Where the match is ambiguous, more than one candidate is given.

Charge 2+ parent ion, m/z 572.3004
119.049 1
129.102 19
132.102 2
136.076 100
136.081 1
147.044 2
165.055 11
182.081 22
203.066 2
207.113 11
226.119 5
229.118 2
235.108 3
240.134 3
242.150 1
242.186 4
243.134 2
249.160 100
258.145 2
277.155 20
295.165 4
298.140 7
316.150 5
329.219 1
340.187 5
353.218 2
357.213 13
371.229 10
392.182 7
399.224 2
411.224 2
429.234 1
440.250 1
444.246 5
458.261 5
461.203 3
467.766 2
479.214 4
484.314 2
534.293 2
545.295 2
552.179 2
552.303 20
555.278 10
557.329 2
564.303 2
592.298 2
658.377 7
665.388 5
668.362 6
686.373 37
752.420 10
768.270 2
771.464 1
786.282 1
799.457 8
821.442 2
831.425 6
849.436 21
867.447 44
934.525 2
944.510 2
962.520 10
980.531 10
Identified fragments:
| m/z | ion |
|---|---|
| 182.081 | y1 +Y |
| 295.165 | y2 +L |
| 552.303 | y4 +KE |
| 665.388 | y5 +I |
| 752.420 | y6 +S |
| 867.447 | y7 +D |
| 980.531 | y8 +L |
| 277.155 | b2 +YL |
| 392.182 | b3 +D |
| 479.214 | b4 +S |
| 592.298 | b5 +I |
| 849.436 | b7 +KE |
| 962.520 | b8 +L |
| 534.293 | y4-H2O |
| 461.203 | b4-H2O |
| 831.425 | b7-H2O |
| 944.510 | b8-H2O |
| 249.160 | a2 |
| 564.303 | a5 |
| 821.442 | a7 |
| 934.525 | a8 |
| 203.066 | DS internal |
| 229.118 | LD internal |
| 240.134 | KE-H2O internal |
| 242.186 | IK internal |
| 243.134 | EL internal |
| 258.145 | KE internal |
| 298.140 | LDS-H2O internal |
| 316.150 | LDS internal |
| 329.219 | SIK internal |
| 353.218 | IKE-H2O internal |
| 371.229 | IKE internal |
| 429.234 | LDSI internal |
| 444.246 | DSIK internal |
| 458.261 | SIKE internal |
| 484.314 | IKEL internal |
| 136.076 | imm Y |
Putative IDs:
#1 YLDSIKELY (prob. 0.99)
Modifications: none; Monoisotopic mass: 1142.5859 Da; Share of listed intensity explained: 74%; Protein: Serpin A11 (SERPINA11, Q86U17); Position in protein: 153-161; Measured neutral mass: 1142.586 Da

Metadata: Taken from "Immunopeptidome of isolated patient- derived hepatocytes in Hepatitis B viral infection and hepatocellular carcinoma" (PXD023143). Species of origin: Homo sapiens. Conditions of this sample: extract: HLA-I bound peptides (immunoprecipitation). Peptides analyzed as is, no protease digest. Setup: Orbitrap Fusion Lumos, HCD.